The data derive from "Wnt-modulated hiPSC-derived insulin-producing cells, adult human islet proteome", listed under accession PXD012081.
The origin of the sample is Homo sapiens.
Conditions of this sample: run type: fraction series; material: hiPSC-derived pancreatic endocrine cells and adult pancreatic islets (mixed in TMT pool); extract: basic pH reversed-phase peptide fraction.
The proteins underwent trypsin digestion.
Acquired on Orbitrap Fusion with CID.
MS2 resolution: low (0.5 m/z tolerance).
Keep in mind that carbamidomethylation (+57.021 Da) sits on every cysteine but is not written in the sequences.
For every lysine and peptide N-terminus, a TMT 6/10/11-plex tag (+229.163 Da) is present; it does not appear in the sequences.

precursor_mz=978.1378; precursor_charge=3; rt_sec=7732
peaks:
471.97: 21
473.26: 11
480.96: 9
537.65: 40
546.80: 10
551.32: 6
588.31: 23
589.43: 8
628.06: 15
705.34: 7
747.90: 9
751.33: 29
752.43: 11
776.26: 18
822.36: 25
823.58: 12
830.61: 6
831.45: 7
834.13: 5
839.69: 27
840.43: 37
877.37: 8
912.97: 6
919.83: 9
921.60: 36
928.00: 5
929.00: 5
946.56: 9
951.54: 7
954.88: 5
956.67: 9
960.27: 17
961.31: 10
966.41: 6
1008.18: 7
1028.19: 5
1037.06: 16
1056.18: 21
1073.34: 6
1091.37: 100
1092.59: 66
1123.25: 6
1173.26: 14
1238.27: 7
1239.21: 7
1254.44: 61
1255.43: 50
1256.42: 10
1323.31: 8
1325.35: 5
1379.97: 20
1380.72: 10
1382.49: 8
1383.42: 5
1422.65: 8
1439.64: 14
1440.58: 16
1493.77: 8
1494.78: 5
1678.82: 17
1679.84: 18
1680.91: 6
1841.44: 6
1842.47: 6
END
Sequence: TYGPGATTIYPAAGGSDDWAYDQGIR
Probability correct: 99%
Mods: only the fixed ones; Elemental formula: C128[13C]4H191N32[15N]O43; Monoisotopic mass: 2931.3878 Da; Error: +1.3 ppm; Intensity explained: 60%; Cleavages seen: 15 of 25; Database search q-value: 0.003; Protein match: Carboxypeptidase B (CPB1, P15086); Residues: 347-372; Termini: one end was not made by the enzyme; Stretches of unproven order: T1-G3, P4-G5, A6-T7, T8-I9, P11-A12, S16-W19, Q23-G24
Fragment assignments: {"y(4)": 473.26, "y(5)": 588.31, "y(6)": 751.33, "y(7)": 822.36, "y(11)": 1325.35, "y(12)": 1382.49, "y(13)": 1439.64, "y(16)": 1678.82, "y(16)^2": 839.69, "y(17)^2": 921.60, "b(3)": 551.32, "b(5)": 705.34, "b(7)": 877.37, "b(10)": 1254.44, "b(10)^2": 628.06, "b(12)": 1422.65, "b(13)": 1493.77, "b(19)^2": 1056.18, "b(21)^2": 1173.26, "b(24)^2": 1323.31, "b(25)^2": 1379.97, "b(6) or b(14)^2": 776.26, "b(20)^2 or b(9)": 1091.37, "y(5) 13C": 589.43, "y(6) 13C": 752.43, "b(10) 13C": 1255.43, "y(12) 13C": 1383.42, "y(13) 13C": 1440.58, "b(13) 13C": 1494.78, "y(16) 13C": 1679.84}